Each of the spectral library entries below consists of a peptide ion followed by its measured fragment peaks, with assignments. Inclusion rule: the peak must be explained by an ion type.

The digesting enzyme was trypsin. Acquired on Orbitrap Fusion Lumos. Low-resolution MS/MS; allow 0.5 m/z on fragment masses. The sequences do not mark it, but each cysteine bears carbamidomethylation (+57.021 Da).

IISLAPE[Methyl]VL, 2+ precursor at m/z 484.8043
132.21 100 y1
199.25 84 a2
213.21 29 y2-H2O
227.22 39 b2
231.23 56 y2
296.25 34 b3-H2O
314.25 30 b3
357.26 16 y3-NH3
409.30 23 b4-H2O
427.30 13 b4
453.27 27 y4-H2O
470.31 21 a5
471.26 43 y4
480.30 24 b5-H2O
498.33 79 b5
524.29 10 y5-H2O
577.38 11 b6-H2O
595.34 33 b6
596.35 11 b6 isotope
738.45 19 b7
Posterior probability: 90%